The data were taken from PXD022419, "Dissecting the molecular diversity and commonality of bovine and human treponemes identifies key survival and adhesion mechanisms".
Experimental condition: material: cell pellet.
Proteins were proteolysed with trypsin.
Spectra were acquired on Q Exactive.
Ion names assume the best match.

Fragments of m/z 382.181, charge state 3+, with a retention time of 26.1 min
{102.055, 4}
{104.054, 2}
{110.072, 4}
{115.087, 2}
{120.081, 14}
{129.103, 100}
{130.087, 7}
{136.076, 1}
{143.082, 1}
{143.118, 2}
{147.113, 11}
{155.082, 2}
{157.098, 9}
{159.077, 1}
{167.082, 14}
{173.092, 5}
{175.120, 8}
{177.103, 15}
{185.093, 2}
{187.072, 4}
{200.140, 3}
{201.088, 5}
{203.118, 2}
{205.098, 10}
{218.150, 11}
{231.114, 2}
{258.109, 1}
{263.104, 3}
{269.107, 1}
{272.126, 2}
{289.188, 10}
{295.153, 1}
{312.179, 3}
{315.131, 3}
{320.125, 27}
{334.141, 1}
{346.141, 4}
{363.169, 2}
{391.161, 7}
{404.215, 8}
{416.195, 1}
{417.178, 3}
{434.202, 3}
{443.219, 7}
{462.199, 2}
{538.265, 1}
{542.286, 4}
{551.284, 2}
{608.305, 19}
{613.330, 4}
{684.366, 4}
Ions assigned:
102.055 → a1
104.054 → immonium M
110.072 → immonium H
175.120 → y1
295.153 → y2-NH3
312.179 → y2
443.219 → y3
542.286 → y4
613.330 → y5
684.366 → y6
Possible identities:
  EMAEAAVMHR (confidence 0.90)
Formula: C46H77N15O15S2; Theoretical neutral mass: 1143.5165 Da; Share of listed intensity explained: 11%; Protein match: Alcohol dehydrogenase iron-type/glycerol dehydrogenase GldA domain-containing protein (HMPREF9195_02382, A0AA87TDX6); Residues: 357-366; Stretches of unproven order: E1-E4
Probably mixed in: GVGFDAAK, charge 2, m/z 382.70; its peaks: y1 147.113, b2 157.098, y2 218.150, y3 289.188, y4 404.215, y5 551.284, y6 608.305